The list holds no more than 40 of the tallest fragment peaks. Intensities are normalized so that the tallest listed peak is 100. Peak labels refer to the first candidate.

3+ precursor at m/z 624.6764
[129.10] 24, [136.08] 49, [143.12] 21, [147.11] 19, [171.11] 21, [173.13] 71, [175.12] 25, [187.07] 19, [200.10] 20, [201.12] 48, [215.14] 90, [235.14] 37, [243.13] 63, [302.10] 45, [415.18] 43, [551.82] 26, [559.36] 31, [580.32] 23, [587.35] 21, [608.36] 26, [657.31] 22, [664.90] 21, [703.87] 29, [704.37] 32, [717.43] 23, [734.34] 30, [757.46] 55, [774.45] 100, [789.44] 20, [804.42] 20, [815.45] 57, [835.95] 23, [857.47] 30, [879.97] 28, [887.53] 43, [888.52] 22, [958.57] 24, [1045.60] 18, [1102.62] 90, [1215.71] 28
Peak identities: [(129.10, "y1-H2O+"), (143.12, "internal IG-CO"), (147.11, "y1+"), (171.11, "internal IG"), (187.07, "internal GE"), (215.14, "a2+"), (243.13, "b2+"), (302.10, "internal EDG"), (415.18, "b4+"), (551.82, "y12++"), (559.36, "y5+"), (608.36, "y13++"), (657.31, "b6+"), (664.90, "y14++"), (717.43, "y7+"), (774.45, "y8+"), (815.45, "y17++"), (879.97, "y18++"), (887.53, "y9+"), (958.57, "y10+"), (1045.60, "y11+"), (1102.62, "y12+"), (1215.71, "y13+")]
Possible identities:
#1 IEDGELIGSALGSAGGLK[Carbamidomethyl]K, 0.70
Neutral mass: 1871.007 Da

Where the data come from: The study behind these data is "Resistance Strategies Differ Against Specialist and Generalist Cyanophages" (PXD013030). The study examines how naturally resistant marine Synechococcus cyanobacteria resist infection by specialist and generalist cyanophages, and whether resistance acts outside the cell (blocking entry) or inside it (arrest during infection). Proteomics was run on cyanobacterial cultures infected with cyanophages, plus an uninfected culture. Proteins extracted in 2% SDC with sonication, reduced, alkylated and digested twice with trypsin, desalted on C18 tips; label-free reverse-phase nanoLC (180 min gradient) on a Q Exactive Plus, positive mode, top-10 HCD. Sample details: organism: Synechococcus; treatment: cyanophage infection. The protease used was trypsin. Spectra were acquired by HCD fragmentation.